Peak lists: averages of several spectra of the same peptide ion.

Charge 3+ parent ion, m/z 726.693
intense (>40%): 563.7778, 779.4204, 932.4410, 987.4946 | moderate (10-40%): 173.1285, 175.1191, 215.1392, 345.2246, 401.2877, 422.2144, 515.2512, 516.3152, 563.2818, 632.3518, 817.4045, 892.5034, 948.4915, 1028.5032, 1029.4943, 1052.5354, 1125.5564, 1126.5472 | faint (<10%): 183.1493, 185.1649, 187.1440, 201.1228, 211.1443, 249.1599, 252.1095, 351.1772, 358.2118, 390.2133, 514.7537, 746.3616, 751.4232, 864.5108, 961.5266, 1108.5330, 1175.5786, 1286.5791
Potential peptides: {"HNVAPIFIC[+57.0215]PPN[+0.9840]ADDDLLR": "99%"}
Mods: carbamidomethylation on C9 and deamidation on N12; Calculated mass: 2177.0575 Da; Matched intensity: 63%; Source protein: Tryptophan synthase alpha chain (trpA, P0A877); Residues: 146-164; Organism: Escherichia coli
Annotation: 563.7778: y10²⁺; 779.4204: b7; 932.4410: y8; 632.3518: b6; 1126.5472: y10; 515.2512: y9²⁺; 1029.4943: y9; 422.2144: b4; 817.4045: y7; 892.5034: b8; 175.1191: y1; 1052.5354: b9; 401.2877: y3; 516.3152: y4; 351.1772: b3; 1108.5330: y10-H2O; 1286.5791: y11; 751.4232: a7; 252.1095: b2; 183.1493: PI-CO internal; 746.3616: y6; 390.2133: b7²⁺; 358.2118: PIF internal; 864.5108: a8; 211.1443: PI internal

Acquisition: Sample: Escherichia coli. Fragmentation was carried out by HCD.